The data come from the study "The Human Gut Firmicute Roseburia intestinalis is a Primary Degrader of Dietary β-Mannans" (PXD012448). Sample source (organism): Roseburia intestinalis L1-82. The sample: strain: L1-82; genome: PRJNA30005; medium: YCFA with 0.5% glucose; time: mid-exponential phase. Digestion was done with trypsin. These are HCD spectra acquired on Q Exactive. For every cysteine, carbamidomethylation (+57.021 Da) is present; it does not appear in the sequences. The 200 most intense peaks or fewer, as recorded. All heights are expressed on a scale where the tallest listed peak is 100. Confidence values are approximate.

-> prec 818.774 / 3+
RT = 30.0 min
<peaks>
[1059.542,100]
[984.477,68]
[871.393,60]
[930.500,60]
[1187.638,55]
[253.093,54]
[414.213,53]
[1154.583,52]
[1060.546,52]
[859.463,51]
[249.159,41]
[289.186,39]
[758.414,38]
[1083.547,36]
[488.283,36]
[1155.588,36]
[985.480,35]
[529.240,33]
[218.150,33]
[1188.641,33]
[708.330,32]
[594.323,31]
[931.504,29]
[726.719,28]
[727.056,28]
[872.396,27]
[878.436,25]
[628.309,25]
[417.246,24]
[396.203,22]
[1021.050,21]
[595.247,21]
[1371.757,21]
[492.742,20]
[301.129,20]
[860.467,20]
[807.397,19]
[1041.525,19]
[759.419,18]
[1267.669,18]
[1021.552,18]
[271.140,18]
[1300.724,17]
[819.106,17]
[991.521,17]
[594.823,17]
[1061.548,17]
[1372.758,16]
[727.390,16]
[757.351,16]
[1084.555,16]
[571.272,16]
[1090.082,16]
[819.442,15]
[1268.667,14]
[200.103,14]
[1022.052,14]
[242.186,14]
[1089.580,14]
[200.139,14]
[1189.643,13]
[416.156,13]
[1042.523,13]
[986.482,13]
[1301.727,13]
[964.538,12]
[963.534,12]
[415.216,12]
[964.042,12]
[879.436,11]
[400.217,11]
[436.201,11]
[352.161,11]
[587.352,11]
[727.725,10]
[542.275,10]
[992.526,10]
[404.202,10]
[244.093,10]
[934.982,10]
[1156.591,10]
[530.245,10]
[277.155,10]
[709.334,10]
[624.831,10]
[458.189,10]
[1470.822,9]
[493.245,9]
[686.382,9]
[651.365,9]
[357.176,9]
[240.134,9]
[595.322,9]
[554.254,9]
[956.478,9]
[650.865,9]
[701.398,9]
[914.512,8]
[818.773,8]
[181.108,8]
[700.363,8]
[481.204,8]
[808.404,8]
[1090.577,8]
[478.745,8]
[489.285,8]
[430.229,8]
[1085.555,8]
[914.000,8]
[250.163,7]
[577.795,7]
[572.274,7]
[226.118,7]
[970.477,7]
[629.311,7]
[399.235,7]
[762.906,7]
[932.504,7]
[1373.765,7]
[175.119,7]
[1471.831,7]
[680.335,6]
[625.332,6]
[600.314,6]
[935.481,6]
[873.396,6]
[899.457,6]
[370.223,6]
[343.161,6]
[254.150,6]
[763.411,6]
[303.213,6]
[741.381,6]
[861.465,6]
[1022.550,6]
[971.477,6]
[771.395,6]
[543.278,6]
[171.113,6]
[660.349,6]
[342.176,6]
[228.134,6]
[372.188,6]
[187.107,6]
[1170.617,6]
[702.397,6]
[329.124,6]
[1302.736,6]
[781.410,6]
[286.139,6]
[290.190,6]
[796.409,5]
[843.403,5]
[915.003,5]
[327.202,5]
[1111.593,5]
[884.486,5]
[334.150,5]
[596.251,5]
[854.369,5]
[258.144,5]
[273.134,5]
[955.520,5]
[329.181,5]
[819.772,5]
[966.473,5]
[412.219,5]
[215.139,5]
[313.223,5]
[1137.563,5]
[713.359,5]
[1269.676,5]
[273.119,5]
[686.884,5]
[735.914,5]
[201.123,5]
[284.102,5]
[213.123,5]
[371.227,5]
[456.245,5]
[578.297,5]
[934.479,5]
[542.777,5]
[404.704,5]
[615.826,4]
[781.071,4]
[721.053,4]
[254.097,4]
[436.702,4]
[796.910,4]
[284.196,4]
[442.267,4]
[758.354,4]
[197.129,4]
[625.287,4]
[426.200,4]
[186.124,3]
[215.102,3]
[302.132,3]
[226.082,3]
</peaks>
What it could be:
  LYHDVENIVAIKEATGNVAQAAK [0.99]
Modified residues: none | Calculated mass: 2453.2914 Da | Intensity explained: 85% | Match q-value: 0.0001 | Species: Roseburia intestinalis | Residues whose order the peaks leave open: A22-K23
Peak assignments: 171.113 (int VA), 187.107 (int DV-CO), 200.103 (int AQ), 200.139 (y2-H2O), 201.123 (y2-NH3), 215.102 (int DV), 218.150 (y2), 226.082 (int EN-H2O), 228.134 (int NI), 240.134 (int KE-H2O), 242.186 (int IK), 244.093 (int EN), 249.159 (a2), 250.163 (a2 13C), 253.093 (int HD), 254.097 (int HD 13C), 258.144 (int KE), 271.140 (int GNV), 273.119 (int TGN), 273.134 (int YH-CO), 277.155 (b2), 284.196 (int IVA), 289.186 (y3), 290.190 (y3 13C), 301.129 (int YH), 302.132 (int EAT), 313.223 (int AIK), 327.202 (int NIV), 329.181 (int KEA), 342.176 (int GNVA), 343.161 (int VEN), 352.161 (int HDV), 357.176 (int ENI), 371.227 (int IKE), 372.188 (int TGNV), 396.203 (b3-H2O), 399.235 (y4-H2O), 400.217 (y4-NH3), 414.213 (b3), 415.216 (b3 13C), 416.156 (int YHD), 417.246 (y4), 430.229 (int KEAT), 436.201 (b7^2+), 436.702 (b7^2+ 13C), 442.267 (int AIKE), 456.245 (int VENI), 458.189 (int DVEN), 481.204 (int HDVE), 488.283 (y5), 489.285 (y5 13C), 492.742 (b8^2+), 493.245 (b8^2+ 13C), 529.240 (b4), 530.245 (b4 13C), 542.275 (b9^2+), 542.777 (b9^2+ 13C), 543.278 (b9^2+ 13C2), 577.795 (b10^2+), 578.297 (b10^2+ 13C), 587.352 (y6), 594.323 (y12^2+), 594.823 (y12^2+ 13C), 595.322 (y12^2+ 13C2), 600.314 (a5), 628.309 (b5), 629.311 (b5 13C), 650.865 (y13^2+), 651.365 (y13^2+ 13C), 686.382 (y14^2+), 686.884 (y14^2+ 13C), 701.398 (y7), 702.397 (y7 13C), 726.719 (y21^3+), 727.056 (y21^3+ 13C), 727.390 (y21^3+ 13C2), 727.725 (y21^3+ 13C3), 735.914 (y15^2+), 741.381 (y8-NH3), 757.351 (b6), 758.354 (b6 13C), 758.414 (y8), 759.419 (y8 13C), 762.906 (b13^2+), 763.411 (b13^2+ 13C), 781.071 (y22^3+), 781.410 (y22^3+ 13C), 818.773 (precursor^3+), 819.106 (precursor^3+ 13C), 819.442 (precursor^3+ 13C2), 819.772 (precursor^3+ 13C3), 843.403 (a7), 854.369 (b7-NH3), 859.463 (y9), 860.467 (y9 13C), 861.465 (y9 13C2), 871.393 (b7), 872.396 (b7 13C), 873.396 (b7 13C2), 914.000 (y18^2+), 930.500 (y10), 931.504 (y10 13C), 932.504 (y10 13C2), 934.479 (b17^2+), 934.982 (b17^2+ 13C), 935.481 (b17^2+ 13C2), 956.478 (a8), 963.534 (y19^2+), 964.042 (y19^2+ 13C), 964.538 (y19^2+ 13C2), 966.473 (b8-H2O), 984.477 (b8), 985.480 (b8 13C), 986.482 (b8 13C2), 1021.050 (y20^2+), 1021.552 (y20^2+ 13C), 1022.052 (y20^2+ 13C2), 1022.550 (y20^2+ 13C3), 1041.525 (y11-H2O), 1042.523 (y11-H2O 13C), 1059.542 (y11), 1060.546 (y11 13C), 1061.548 (y11 13C2), 1083.547 (b9), 1084.555 (b9 13C), 1085.555 (b9 13C2), 1089.580 (y21^2+), 1090.082 (y21^2+ 13C), 1090.577 (y21^2+ 13C2), 1137.563 (b10-NH3), 1154.583 (b10), 1155.588 (b10 13C), 1156.591 (b10 13C2), 1170.617 (y12-NH3), 1187.638 (y12), 1188.641 (y12 13C), 1189.643 (y12 13C2), 1267.669 (b11), 1268.667 (b11 13C), 1269.676 (b11 13C2), 1300.724 (y13), 1301.727 (y13 13C), 1302.736 (y13 13C2), 1371.757 (y14), 1372.758 (y14 13C), 1373.765 (y14 13C2), 1470.822 (y15), 1471.831 (y15 13C)